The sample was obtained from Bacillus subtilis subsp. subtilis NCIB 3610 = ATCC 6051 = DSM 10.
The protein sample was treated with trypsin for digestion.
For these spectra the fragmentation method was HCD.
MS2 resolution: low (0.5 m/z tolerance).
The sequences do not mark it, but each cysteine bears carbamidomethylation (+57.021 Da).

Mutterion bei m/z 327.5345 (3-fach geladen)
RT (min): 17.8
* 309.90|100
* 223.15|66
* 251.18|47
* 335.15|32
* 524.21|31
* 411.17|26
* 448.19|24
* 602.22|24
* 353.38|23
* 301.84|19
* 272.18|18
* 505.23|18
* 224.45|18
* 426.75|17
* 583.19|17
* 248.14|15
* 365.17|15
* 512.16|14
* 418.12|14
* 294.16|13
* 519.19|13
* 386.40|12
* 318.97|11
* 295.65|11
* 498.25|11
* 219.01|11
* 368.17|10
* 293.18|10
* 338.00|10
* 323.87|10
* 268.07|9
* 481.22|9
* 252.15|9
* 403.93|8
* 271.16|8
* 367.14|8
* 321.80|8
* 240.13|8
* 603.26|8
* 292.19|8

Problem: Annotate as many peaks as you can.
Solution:
ion	m/z
y2	248.14
y3	335.15
y4	448.19
y5	505.23
y6	602.22
y6^2	301.84
b2	251.18
b6^2	323.87
b7^2	367.14
a2	223.15
precursor-H2O^3	321.80
y6 iso1	603.26

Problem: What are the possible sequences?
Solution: HIKPGISTK
Confidence: confident, 99%

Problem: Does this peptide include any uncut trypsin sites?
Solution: None were missed.

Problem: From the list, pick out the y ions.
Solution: y2, y3, y4, y5 and y6.

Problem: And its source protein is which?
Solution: Methionine aminopeptidase 1 (map, P19994), residues 30 to 38.

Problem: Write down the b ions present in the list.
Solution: b2, b6 and b7.